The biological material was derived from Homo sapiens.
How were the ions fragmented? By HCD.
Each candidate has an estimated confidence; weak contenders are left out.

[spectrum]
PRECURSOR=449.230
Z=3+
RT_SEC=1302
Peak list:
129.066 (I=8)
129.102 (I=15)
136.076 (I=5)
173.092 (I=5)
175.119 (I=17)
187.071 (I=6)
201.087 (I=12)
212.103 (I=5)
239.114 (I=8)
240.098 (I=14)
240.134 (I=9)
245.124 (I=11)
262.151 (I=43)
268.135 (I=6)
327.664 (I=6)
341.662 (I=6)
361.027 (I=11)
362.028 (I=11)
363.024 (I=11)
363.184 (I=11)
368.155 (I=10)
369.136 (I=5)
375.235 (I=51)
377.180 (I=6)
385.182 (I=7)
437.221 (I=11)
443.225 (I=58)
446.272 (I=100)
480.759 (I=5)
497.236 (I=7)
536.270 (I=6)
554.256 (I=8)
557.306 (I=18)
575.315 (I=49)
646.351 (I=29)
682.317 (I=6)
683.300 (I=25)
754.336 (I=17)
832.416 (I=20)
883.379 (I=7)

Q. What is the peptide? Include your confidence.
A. {"QQEKGEAEALSR": "99%"}

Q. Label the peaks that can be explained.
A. 446.272 y4, 443.225 precursor-H2O^3, 375.235 y3, 575.315 y5, 262.151 y2, 646.351 y6, 683.300 b6-NH3, 832.416 y8, 557.306 y5-H2O, 175.119 y1, 754.336 b7-NH3, 240.098 b2-NH3, 201.087 int EA, 245.124 y2-NH3, 368.155 b3-H2O, 239.114 b2-H2O, 554.256 b5-NH3, 497.236 b4-NH3, 883.379 b8-NH3, 536.270 y10-H2O^2, 682.317 b6-H2O, 377.180 b7-H2O^2, 341.662 b6-H2O^2, 187.071 int GE, 480.759 y9^2, 173.092 int EA-CO, 369.136 b3-NH3

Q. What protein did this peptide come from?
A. Partner of Y14 and mago (PYM1, Q9BRP8), residues 100 to 111.

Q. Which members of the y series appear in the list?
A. y1, y2, y3, y4, y5, y6, y8 and y9.

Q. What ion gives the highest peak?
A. It is y4 at m/z 446.272: the last 4 residues (ALSR), charge 1+.